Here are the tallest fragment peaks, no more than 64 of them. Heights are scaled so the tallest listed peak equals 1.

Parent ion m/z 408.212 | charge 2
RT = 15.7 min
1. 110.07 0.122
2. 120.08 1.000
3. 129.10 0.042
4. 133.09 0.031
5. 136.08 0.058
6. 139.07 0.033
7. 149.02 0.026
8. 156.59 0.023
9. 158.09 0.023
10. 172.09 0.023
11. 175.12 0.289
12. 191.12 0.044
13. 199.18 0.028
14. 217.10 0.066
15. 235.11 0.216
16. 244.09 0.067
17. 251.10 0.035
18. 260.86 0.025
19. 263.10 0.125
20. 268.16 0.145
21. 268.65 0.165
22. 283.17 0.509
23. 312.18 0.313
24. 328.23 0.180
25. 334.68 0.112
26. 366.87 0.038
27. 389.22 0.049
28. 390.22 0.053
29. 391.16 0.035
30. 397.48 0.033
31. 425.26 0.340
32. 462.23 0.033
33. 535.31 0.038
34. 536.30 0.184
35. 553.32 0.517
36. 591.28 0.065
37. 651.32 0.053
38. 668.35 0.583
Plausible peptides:
#1 FDQLHR | very high, 98%
Elemental formula: C36H54N12O10
Monoisotopic mass: 814.4086 Da
Share of listed intensity explained: 72%
Bond coverage: 5 of 5
Residues the ladder does not order: none
Fragment annotation: immonium F 120.08, y5 668.35, y4 553.32, y3 425.26, y2 312.18, y1 175.12, a2 235.11, y4-17 536.30, y4-17^2 268.65, b2 263.10, immonium H 110.07, y5^2 334.68, internal-DQ 244.09, y5-17 651.32, b3 391.16, y1-17 158.09

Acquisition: Organism: Homo sapiens. For digestion, trypsin was used. The spectra were recorded with HCD fragmentation.